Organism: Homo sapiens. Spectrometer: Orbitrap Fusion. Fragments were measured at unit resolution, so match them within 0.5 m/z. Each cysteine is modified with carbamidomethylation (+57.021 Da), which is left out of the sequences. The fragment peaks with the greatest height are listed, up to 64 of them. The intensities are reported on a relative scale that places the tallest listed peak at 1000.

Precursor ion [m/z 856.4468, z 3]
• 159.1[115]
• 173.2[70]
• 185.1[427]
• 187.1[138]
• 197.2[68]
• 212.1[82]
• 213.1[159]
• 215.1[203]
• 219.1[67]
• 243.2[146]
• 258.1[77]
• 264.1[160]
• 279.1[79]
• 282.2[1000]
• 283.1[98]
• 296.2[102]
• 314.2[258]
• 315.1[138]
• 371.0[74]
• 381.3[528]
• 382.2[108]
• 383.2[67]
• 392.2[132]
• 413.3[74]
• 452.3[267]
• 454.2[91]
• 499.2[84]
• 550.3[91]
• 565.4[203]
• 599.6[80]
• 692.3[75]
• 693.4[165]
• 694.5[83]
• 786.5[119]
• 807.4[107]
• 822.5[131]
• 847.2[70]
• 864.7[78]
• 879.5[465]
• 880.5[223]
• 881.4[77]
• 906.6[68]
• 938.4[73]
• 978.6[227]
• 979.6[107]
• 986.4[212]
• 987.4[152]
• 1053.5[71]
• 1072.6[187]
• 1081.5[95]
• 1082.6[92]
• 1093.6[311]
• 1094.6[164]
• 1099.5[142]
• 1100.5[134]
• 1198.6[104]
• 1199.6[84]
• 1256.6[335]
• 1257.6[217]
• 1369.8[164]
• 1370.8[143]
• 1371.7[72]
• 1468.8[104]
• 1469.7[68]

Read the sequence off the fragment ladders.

The 3+ precursor at m/z 856.4468 corresponds to a neutral mass of 2566.319 Da.

The y-ion series, read from the C-terminus, with a start of 19.018 (water plus a proton):
y? 185.1: +166.1 = a gap, left open
y? 282.2: +97.1 = P
y? 381.3: +99.1 = V
y? 452.3: +71.0 = A
y? 565.4: +113.1 = L/I
y? 693.4: +128.0 = K/Q
y? 822.5: +129.1 = E
y? 879.5: +57.0 = G
y? 978.6: +99.1 = V
y? 1093.6: +115.0 = D
y? 1256.6: +163.0 = Y
y? 1369.8: +113.2 = L/I
y? 1468.8: +99.0 = V
Last y ion to whole peptide (MH+): 1098.5 = a gap, left open

Beginning at a proton (1.007), read the b ions from the N-terminus:
b2 243.2: +242.2 = possibly E + L/I, or K/Q + N
b3 314.2: +71.0 = A
b4 413.3: +99.1 = V
b? 986.4: +573.1 = a gap, left open
b? 1099.5: +113.1 = L/I
b? 1198.6: +99.1 = V

From these steps alone: [242.2 Da]AV[573.1 Da]LVLYDVGE(K/Q)LAVP[166.1 Da]. I and L are not distinguished.

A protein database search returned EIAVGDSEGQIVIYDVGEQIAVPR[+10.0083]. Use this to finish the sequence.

Gap 242.2 -> EI (242.127)
Gap 573.1 -> GDSEGQ (573.203)
Gap 166.1 -> R[+10.0083] (166.109)
The whole peptide comes to 2566.315 Da, against 2566.319 measured.

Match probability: 0.99
Identified fragments: 185.1 y1 | 215.1 a2 | 243.2 b2 | 264.1 y2-H2O | 282.2 y2 | 296.2 b3-H2O | 314.2 b3 | 381.3 y3 | 382.2 y3+i | 413.3 b4 | 452.3 y4 | 550.3 b11^2 | 565.4 y5 | 693.4 y6 | 694.5 y6+i | 786.5 b15-H2O^2 | 822.5 y7 | 864.7 b17-H2O^2 | 879.5 y8 | 880.5 y8+i | 938.4 b18^2 | 978.6 y9 | 979.6 y9+i | 986.4 b10 | 987.4 b10+i | 1081.5 b11-H2O | 1093.6 y10 | 1094.6 y10+i | 1099.5 b11 | 1198.6 b12 | 1199.6 b12+i | 1256.6 y11 | 1257.6 y11+i | 1369.8 y12 | 1370.8 y12+i | 1468.8 y13 | 1469.7 y13+i